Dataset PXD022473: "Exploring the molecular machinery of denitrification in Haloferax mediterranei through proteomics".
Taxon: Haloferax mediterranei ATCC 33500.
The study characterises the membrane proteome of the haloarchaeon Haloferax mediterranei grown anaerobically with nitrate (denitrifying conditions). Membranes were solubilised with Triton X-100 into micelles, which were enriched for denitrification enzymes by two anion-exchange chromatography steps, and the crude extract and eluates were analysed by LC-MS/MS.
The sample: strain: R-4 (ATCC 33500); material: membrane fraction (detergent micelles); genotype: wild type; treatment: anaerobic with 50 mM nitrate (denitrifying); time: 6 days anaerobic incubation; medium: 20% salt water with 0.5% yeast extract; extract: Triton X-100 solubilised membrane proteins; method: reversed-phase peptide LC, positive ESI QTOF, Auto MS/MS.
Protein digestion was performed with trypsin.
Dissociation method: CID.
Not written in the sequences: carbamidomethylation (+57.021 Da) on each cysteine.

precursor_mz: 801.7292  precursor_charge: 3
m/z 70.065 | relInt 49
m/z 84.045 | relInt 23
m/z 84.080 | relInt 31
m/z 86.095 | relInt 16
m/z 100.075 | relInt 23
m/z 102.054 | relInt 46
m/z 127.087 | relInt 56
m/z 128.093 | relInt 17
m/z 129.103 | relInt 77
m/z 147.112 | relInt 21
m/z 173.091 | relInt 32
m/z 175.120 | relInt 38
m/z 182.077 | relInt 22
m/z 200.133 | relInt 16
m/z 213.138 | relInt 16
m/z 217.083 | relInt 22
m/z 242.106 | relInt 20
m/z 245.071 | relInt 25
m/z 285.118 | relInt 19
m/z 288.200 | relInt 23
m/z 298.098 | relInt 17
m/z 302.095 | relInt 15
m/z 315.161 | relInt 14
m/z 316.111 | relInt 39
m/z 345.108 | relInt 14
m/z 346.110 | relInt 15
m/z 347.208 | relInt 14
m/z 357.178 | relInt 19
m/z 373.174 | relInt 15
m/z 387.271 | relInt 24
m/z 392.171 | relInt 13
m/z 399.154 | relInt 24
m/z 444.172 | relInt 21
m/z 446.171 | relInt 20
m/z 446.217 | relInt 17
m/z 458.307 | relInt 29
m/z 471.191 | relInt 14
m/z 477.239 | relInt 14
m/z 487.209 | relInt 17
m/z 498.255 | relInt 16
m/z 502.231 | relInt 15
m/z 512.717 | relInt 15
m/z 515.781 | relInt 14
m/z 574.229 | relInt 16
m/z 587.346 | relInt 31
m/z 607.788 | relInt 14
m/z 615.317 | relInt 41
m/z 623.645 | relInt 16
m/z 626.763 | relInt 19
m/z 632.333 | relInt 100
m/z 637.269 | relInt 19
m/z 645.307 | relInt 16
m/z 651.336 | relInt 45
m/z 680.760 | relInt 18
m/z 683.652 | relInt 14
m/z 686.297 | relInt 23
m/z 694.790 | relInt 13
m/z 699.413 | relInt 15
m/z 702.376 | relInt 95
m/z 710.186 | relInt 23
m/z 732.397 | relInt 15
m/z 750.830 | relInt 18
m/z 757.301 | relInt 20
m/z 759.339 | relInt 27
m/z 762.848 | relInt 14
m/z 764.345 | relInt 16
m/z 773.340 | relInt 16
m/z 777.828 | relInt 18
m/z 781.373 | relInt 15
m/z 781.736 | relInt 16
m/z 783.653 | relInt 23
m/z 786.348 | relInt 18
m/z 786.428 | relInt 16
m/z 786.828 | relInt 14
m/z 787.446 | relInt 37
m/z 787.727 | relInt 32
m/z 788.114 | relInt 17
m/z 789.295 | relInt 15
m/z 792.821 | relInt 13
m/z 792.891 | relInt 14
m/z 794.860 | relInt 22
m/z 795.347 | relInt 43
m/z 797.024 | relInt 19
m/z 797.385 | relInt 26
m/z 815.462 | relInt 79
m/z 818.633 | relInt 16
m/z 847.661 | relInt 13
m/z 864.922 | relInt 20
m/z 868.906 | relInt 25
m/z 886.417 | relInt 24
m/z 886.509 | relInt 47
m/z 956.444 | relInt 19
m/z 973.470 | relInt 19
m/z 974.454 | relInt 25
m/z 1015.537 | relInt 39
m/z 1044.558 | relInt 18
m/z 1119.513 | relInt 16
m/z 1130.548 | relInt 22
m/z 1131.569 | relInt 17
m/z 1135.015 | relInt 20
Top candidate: KFENIPDEEK[Carbamyl]DEALDEAVIR
Reliability: high
PTMs: carbamylation on K10 | Calculated monoisotopic mass: 2402.1601 Da | Error: +2.3 ppm | Matched intensity: 43% | Protein match: A-type ATP synthase subunit F (atpF, I3R1D0) | Position in protein: 24-43 | Neutral mass: 2402.166 Da
Labelled peaks:
  175.12 y1
  288.20 y2
  387.27 y3
  458.31 y4
  587.35 y5
  702.38 y6
  815.46 y7
  886.51 y8
  1015.54 y9
  1130.55 y10
  651.34 y11^2+
  886.42 y15^2+
  632.33 b5
  973.47 b8
  759.34 b12^2+
  794.86 b13^2+
  502.23 b4-NH3
  615.32 b5-NH3
  956.44 b8-NH3
  686.30 b11-NH3^2+
  750.83 b12-NH3^2+
  786.35 b13-NH3^2+
  316.11 int(DEA)
  357.18 int(ENI)
  757.30 int(PDEEK[Carbamyl]D)
  70.07 P immonium
  84.05 E-H2O immonium
  84.08 K-NH3 immonium
  86.10 L/I immonium
  102.05 E immonium